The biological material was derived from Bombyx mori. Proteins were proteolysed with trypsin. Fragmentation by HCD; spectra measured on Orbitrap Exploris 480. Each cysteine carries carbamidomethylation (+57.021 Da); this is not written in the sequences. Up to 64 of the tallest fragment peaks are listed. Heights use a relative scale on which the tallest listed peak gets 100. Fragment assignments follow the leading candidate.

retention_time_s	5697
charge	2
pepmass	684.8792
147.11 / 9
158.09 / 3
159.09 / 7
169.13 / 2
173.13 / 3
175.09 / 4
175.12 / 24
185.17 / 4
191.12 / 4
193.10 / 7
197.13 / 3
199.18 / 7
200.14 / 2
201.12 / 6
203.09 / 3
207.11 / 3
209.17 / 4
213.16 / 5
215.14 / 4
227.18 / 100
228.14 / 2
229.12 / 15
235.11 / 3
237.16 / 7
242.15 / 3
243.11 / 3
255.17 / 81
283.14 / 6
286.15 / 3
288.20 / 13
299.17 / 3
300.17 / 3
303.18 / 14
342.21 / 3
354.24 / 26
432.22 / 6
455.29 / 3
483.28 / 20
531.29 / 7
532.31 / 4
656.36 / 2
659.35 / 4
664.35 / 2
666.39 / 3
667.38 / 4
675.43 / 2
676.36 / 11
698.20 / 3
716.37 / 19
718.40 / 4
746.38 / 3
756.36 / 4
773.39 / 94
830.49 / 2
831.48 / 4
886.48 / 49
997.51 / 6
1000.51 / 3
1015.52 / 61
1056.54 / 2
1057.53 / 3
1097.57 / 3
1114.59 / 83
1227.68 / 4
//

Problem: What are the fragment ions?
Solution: 175.12 y1+ +R, 303.18 y2+ +Q, 432.22 y3+ +E, 531.29 y4+ +V, 659.35 y5+ +Q, 716.37 y6+ +G, 773.39 y7+ +G, 886.48 y8+ +I, 1015.52 y9+ +E, 1114.59 y10+ +V, 1227.68 y11+ +I, 255.17 b2+ +[+42.0106]-VI, 354.24 b3+ +V, 483.28 b4+ +E, 158.09 y1-NH3+, 286.15 y2-NH3+, 756.36 y7-NH3+, 997.51 y9-H2O+, 1097.57 y10-NH3+, 237.16 b2-H2O+, 227.18 a2+, 455.29 a4+, 676.36 precursor-NH3++, 185.17 int(IV-CO), 200.14 int(QV-CO), 201.12 int(VE-CO), 213.16 int(IV), 228.14 int(QV), 229.12 int(VE), 243.11 int(GGQ)

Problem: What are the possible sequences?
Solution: [+42.0106]-VIVEIGGQVEQR
Conf.: fairly high
Alternative assignments: none in contention